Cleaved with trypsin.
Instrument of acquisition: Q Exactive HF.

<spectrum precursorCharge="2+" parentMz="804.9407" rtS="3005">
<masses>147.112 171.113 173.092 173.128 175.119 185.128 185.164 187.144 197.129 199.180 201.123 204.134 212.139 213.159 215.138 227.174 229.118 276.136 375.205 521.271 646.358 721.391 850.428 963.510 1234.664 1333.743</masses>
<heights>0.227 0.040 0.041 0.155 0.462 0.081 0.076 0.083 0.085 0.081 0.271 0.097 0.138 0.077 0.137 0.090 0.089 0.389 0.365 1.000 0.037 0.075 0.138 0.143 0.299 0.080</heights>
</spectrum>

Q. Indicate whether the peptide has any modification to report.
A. Yes, this peptide has oxidation on M1.

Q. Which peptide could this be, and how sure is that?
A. M[Oxidation]KVSALIESLPGYGK
Reliability: 0.99

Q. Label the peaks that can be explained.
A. y1+ +K 147.112, y2+ +G 204.134, y5+ +PGY 521.271, y7+ +SL 721.391, y8+ +E 850.428, y9+ +I 963.510, y12+ +SAL 1234.664, y13+ +V 1333.743, b2+ +M[Oxidation]K 276.136, b3+ +V 375.205, b6+ +SAL 646.358, b2-CH4SO+ 212.139, internal-SL-CO 173.128, internal-AL 185.128, internal-LI-CO 199.180, internal-SL 201.123, internal-LI 227.174

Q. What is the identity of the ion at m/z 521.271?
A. At m/z 521.271 the ion is y5+, which denotes the last 5 residues (PGYGK), charge 1+.

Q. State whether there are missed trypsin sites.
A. Yes: after K2 (1 in all).